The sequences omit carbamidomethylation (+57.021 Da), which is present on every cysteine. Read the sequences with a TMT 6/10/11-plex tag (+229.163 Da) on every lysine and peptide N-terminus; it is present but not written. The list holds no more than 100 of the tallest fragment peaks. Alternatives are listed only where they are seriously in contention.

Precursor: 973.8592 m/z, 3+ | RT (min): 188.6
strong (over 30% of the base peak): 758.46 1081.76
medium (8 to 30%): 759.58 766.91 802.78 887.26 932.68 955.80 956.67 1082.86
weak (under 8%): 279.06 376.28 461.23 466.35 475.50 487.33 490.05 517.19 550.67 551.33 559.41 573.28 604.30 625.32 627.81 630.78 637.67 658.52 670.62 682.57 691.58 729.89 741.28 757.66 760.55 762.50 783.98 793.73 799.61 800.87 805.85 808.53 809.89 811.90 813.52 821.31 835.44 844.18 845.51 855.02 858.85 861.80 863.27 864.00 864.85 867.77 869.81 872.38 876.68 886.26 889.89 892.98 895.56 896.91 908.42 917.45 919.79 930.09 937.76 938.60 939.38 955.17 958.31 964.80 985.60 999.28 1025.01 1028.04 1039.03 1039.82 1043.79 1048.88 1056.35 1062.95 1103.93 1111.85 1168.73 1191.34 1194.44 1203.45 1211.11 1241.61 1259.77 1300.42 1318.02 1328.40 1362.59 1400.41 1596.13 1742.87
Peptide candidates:
1. FLLN[+0.9840]SPWTTIEAMEANLPGDLK (likely)
Identified fragments:
y(1): 376.28
y(3): 604.30
y(5): 758.46
y(5) iso1: 759.58
b(11)++: 766.91
b(12)++: 802.78
b(14)++: 932.68
y(7): 985.60
b(17)++: 1081.76

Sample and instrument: Species of origin: Paratrimastix pyriformis. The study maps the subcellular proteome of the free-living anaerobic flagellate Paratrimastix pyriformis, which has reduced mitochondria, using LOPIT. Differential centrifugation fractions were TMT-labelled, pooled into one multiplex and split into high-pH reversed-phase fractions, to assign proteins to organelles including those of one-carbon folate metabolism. Experimental condition: material: cells; tmt channels: differential centrifugation subcellular fractions (LOPIT). Enzyme: trypsin. Setup: Orbitrap Fusion, CID. Fragment tolerance: 0.5 m/z.